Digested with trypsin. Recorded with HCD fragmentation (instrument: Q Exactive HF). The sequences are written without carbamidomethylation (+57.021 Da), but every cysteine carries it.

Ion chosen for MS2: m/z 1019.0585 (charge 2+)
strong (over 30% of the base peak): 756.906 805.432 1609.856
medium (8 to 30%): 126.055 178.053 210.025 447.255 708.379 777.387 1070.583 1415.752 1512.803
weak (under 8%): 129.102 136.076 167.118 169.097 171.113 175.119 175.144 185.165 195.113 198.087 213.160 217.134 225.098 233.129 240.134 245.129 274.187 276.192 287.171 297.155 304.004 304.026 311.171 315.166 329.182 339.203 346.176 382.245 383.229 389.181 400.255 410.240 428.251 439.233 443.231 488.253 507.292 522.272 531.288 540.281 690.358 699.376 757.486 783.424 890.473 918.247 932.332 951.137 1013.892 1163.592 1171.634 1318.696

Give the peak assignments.
175.119 y1
274.187 y2
531.288 y4
1070.583 y9
1171.634 y10
1318.696 y11
1415.752 y12
708.379 y12 2+
1512.803 y13
756.906 y13 2+
1609.856 y14
805.432 y14 2+
213.160 b2
428.251 b5
699.376 y12-H2O 2+
339.203 b4-H2O
410.240 b5-H2O
507.292 b6-H2O
185.165 a2
400.255 a5
167.118 PP-CO internal
169.097 AP internal
171.113 LG internal
195.113 PP internal
217.134 PF-CO internal
245.129 PF internal
329.182 LGSA internal
346.176 PFT internal
439.233 PPPF internal
443.231 PPFT internal
540.281 PPPFT internal

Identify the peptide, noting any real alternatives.
VLGSAPPPFTPSLLEQEVR
Certainty: 0.99

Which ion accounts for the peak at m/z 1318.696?
Identity of m/z 1318.696: y11 - the last 11 residues (FTPSLLEQEVR), charge 1+.